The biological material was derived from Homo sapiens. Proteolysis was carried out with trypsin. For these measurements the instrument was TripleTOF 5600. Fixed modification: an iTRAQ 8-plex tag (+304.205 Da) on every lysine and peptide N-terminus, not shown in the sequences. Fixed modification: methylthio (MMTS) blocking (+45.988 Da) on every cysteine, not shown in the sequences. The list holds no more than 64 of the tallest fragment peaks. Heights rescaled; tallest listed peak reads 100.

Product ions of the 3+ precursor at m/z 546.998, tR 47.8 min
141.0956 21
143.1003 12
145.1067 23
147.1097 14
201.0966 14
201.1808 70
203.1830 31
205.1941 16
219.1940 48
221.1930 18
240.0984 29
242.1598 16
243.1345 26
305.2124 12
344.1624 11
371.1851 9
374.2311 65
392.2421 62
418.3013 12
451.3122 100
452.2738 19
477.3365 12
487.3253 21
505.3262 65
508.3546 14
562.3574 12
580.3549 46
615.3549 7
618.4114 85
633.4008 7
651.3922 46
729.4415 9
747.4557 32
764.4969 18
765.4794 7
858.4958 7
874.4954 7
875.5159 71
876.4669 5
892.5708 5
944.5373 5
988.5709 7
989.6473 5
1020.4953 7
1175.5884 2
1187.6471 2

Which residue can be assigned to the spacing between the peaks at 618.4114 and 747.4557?
The observed gap, 129.0443, agrees with the residue mass of glutamate (E), 129.0426.

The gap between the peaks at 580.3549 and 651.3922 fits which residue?
A residue mass of 71.0371, that of alanine (A), matches the observed gap of 71.0373.

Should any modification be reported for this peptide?
None to report.

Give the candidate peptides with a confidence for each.
1. SILEQLAEK	0.99

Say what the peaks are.
y1 at 451.3122, b3 at 618.4114, b5 at 875.5159, b2 at 505.3262, y4-NH3++ at 374.2311, b1 at 392.2421, y2 at 580.3549, y3 at 651.3922, b4 at 747.4557, internal LE at 243.1345, b2-H2O at 487.3253, y4 at 764.4969, y2-H2O at 562.3574, tag ion at 305.2124, a2 at 477.3365, b4-H2O at 729.4415, b5-NH3 at 858.4958